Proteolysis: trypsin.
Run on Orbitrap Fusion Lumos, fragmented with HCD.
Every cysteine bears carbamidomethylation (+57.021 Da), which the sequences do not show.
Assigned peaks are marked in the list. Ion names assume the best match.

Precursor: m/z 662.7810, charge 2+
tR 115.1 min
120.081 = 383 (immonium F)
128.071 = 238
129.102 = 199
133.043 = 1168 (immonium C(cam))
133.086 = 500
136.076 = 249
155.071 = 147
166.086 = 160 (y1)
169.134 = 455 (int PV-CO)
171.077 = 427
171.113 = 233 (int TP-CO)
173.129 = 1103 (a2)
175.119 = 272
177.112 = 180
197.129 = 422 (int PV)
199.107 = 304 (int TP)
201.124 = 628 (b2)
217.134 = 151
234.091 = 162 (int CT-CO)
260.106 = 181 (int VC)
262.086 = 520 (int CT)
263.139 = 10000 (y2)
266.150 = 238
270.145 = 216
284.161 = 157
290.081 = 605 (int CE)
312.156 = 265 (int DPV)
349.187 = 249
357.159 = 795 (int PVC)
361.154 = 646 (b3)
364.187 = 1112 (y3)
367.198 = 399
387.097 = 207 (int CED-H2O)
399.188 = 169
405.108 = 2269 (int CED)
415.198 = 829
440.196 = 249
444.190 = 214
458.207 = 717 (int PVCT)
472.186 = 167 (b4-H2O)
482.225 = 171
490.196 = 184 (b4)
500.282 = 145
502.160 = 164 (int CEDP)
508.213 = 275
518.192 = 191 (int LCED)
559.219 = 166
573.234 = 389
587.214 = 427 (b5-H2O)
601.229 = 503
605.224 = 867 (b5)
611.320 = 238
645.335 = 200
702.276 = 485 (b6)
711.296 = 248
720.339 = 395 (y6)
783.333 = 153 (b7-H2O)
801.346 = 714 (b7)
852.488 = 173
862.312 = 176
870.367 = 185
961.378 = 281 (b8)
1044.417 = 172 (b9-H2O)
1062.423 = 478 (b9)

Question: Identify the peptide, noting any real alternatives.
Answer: SLCEDPVCTPF
Chance of being right: 99%

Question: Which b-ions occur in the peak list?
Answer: b2, b3, b4, b5, b6, b7, b8 and b9.